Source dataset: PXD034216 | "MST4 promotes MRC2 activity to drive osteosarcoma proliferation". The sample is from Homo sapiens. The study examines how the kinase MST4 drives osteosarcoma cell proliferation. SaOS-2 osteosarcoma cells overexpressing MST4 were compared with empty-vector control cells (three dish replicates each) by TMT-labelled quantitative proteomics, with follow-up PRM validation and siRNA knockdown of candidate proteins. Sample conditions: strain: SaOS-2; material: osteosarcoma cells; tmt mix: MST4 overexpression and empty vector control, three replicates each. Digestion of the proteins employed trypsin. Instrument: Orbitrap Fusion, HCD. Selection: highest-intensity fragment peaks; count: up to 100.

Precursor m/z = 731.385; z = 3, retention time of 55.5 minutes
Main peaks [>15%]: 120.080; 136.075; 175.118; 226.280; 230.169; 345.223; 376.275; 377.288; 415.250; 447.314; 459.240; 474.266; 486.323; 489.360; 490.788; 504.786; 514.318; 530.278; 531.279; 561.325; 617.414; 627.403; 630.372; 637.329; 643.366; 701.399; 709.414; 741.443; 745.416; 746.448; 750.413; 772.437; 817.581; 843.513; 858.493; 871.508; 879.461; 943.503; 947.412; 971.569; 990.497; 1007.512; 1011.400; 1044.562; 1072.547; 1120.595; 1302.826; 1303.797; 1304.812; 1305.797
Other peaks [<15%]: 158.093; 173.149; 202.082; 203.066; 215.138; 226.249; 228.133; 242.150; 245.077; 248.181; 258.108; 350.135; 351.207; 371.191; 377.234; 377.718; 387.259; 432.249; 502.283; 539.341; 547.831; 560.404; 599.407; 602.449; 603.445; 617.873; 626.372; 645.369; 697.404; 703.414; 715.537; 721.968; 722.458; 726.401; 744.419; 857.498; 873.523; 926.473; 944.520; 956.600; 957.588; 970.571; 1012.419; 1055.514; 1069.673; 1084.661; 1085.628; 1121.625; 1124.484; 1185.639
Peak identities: 136.08 imm. Y; 158.09 y1-17; 175.12 y1; 230.17 tag ion; 345.22 y3; 350.14 int YEG; 371.19 int ELQ; 387.26 a2; 415.25 b2; 474.27 y4; 486.32 a3; 514.32 b3; 599.41 a4; 627.40 b4; 637.33 y5; 741.44 b5; 750.41 y6; 879.46 y7; 926.47 b7-17; 943.50 b7; 990.50 y8-17; 1007.51 y8; 1055.51 b8-17; 1072.55 b8; 1120.60 y9; 1185.64 b9
Possible sequences:
1) (+229.16)-GQVLNSDELQELYEGLR | secure, 99%
Formula: C92[13C]4H155N24[15N]O33; Matched intensity: 36%; Backbone bonds with an ion: 13 of 16; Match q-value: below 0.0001; Protein: Pyridoxal kinase (PDXK, O00764); Residues: 54-70; Stretches of unproven order: G1-Q2, S6-D7, G15-L16